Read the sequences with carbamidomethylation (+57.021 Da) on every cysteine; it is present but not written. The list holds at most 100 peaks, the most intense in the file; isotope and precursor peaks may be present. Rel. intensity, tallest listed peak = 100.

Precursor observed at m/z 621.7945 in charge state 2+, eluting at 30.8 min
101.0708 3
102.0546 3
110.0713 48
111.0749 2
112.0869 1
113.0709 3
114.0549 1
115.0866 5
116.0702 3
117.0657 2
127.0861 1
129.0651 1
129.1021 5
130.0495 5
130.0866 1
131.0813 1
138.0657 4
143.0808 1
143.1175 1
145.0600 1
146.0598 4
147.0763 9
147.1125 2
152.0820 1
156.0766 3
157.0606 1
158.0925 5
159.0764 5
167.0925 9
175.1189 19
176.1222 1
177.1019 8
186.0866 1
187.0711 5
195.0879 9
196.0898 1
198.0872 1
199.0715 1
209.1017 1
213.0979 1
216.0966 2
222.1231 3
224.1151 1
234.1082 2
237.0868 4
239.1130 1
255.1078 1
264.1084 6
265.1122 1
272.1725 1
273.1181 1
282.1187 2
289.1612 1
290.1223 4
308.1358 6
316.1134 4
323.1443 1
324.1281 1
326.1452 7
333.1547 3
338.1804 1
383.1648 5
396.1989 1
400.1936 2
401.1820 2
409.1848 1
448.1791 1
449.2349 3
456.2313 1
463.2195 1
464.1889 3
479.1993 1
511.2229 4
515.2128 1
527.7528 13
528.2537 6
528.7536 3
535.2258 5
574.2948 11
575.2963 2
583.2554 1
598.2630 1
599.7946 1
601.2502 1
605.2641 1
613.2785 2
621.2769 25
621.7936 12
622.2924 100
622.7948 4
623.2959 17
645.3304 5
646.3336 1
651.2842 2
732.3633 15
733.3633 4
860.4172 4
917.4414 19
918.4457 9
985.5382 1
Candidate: STHGQSAPSTGGR - high, 99%
Formula: C48H79N19O20; Precursor mass error: -0.3 ppm; Matched intensity: 47%; Cleavages seen: 8 of 12; From protein: Filaggrin (FLG, P20930); Position in protein: 2102-2114; Species: Homo sapiens; Precursor neutral mass: 1241.574 Da; Specificity: one end was not made by the enzyme; Order not shown by the fragments: S1-T2, P8-T10
Annotated peaks: 175.1189 [y1] | 289.1612 [y3] | 574.2948 [y6] | 645.3304 [y7] | 732.3633 [y8] | 860.4172 [y9] | 917.4414 [y10] | 527.7528 [y11^2+] | 326.1452 [b3] | 383.1648 [b4] | 511.2229 [b5] | 598.2630 [b6] | 158.0925 [y1-NH3] | 308.1358 [b3-H2O] | 651.2842 [b7-H2O] | 613.2785 [parent-NH3^2+] | 621.7936 [parent^2+] | 131.0813 [SA-CO internal] | 159.0764 [SA internal] | 167.0925 [HG-CO internal] | 186.0866 [GQ internal] | 195.0879 [HG internal] | 198.0872 [QS-H2O internal] | 216.0966 [QS internal] | 239.1130 [TH internal] | 255.1078 [GQS-H2O internal] | 273.1181 [GQS internal] | 323.1443 [HGQ internal] | 101.0708 [immonium Q] | 110.0713 [immonium H] | 112.0869 [immonium R-NH3] | 111.0749 [immonium H isotope] | 176.1222 [y1 isotope] | 196.0898 [HG internal isotope] | 528.2537 [y11^2+ isotope] | 528.7536 [y11^2+ 2nd isotope] | 575.2963 [y6 isotope] | 646.3336 [y7 isotope] | 733.3633 [y8 isotope] | 918.4457 [y10 isotope]

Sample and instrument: The analysed material came from Homo sapiens. Experimental condition: material: skin stratum corneum (tape strip); clinical group: normal skin. Proteolytic enzyme: trypsin. Measured on Q Exactive (HCD).